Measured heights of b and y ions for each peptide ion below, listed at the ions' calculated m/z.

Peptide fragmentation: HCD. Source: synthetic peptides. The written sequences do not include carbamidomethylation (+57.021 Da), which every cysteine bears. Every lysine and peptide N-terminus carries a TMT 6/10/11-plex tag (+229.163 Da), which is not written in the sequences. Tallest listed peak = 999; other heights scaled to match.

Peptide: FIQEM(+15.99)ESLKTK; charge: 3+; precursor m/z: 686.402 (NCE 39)
376.276 (461) = y1,
377.239 (999) = b1,
417.794 (154) = y3(2+),
474.336 (230) = y4(2+),
477.323 (461) = y2,
490.323 (615) = b2,
517.852 (384) = y5(2+),
582.374 (154) = y6(2+),
618.381 (461) = b3,
747.424 (384) = b4,
834.581 (154) = y3,
840.984 (77) = y10(2+),
841.465 (77) = b10(2+),
1034.697 (77) = y5

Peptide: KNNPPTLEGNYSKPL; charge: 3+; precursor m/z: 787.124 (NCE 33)
229.155 (200) = y2,
294.218 (30) = b1(2+),
351.239 (100) = b2(2+),
408.261 (999) = b3(2+),
456.787 (420) = b4(2+),
505.313 (20) = b5(2+),
555.837 (420) = b6(2+),
586.413 (110) = y3,
587.428 (90) = b1,
612.379 (230) = b7(2+),
673.445 (260) = y4,
676.901 (410) = b8(2+),
701.471 (80) = b2,
705.411 (290) = b9(2+),
724.403 (10) = y11(2+),
762.433 (240) = b10(2+),
772.930 (260) = y12(2+),
815.514 (420) = b3,
829.951 (40) = y13(2+),
836.508 (120) = y5,
843.964 (80) = b11(2+),
887.480 (60) = b12(2+),
912.567 (20) = b4,
950.551 (60) = y6,
1007.572 (200) = y7,
1066.109 (30) = b13(2+),
1110.667 (20) = b6,
1136.615 (110) = y8,
1223.751 (10) = b7,
1249.699 (40) = y9,
1350.747 (30) = y10,
1352.794 (20) = b8,
1447.799 (50) = y11,
1544.852 (30) = y12

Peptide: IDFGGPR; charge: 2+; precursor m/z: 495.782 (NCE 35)
175.119 (210) = y1,
272.172 (50) = y2,
329.193 (40) = y3,
343.254 (140) = b1,
386.215 (50) = y4,
458.281 (769) = b2,
533.283 (999) = y5,
605.350 (130) = b3,
648.310 (220) = y6,
662.371 (280) = b4,
719.393 (609) = b5

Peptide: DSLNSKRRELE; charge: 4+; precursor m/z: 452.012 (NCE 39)
148.060 (220) = y1,
261.145 (40) = y2,
345.197 (509) = b1,
351.698 (20) = y5(2+),
353.887 (10) = y6(3+),
382.898 (40) = y7(3+),
420.587 (60) = b7(3+),
420.912 (50) = y8(3+),
432.229 (999) = b2,
458.607 (160) = y9(3+),
472.621 (50) = b8(3+),
487.618 (410) = y10(3+),
515.635 (20) = b9(3+),
530.327 (30) = y6(2+),
545.313 (260) = b3,
552.327 (40) = b6(2+),
553.330 (30) = b10(3+),
573.843 (20) = y7(2+),
630.377 (20) = b7(2+),
630.865 (30) = y8(2+),
659.356 (50) = b4,
702.389 (10) = y5,
730.923 (20) = y10(2+),
746.388 (40) = b5

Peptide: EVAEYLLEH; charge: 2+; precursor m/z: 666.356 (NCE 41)
156.077 (779) = y1,
285.119 (80) = y2,
359.213 (250) = b1,
398.203 (20) = y3,
458.281 (230) = b2,
529.318 (280) = b3,
658.361 (999) = b4,
821.424 (639) = b5,
934.508 (200) = b6,
1047.592 (30) = b7

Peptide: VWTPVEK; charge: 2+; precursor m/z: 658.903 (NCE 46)
329.239 (999) = b1,
376.276 (430) = y1,
505.318 (350) = y2,
515.318 (370) = b2,
604.387 (100) = y3,
616.366 (160) = b3,
701.440 (430) = y4,
802.487 (70) = y5,
812.487 (20) = b5,
988.567 (20) = y6

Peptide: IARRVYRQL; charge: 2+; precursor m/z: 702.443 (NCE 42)
343.254 (490) = b1,
414.291 (137) = b2,
416.262 (157) = y3,
494.816 (157) = b6(2+),
570.393 (137) = b3,
572.867 (999) = b7(2+),
636.896 (372) = b8(2+),
678.393 (235) = y5,
834.494 (118) = y6,
988.625 (118) = b6

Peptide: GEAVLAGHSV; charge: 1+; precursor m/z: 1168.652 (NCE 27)
416.234 (70) = b2,
470.236 (90) = y5,
487.271 (110) = b3,
583.320 (130) = y6,
586.340 (659) = b4,
682.388 (80) = y7,
699.424 (769) = b5,
753.425 (110) = y8,
770.461 (999) = b6,
827.482 (699) = b7,
964.541 (829) = b8,
1051.573 (460) = b9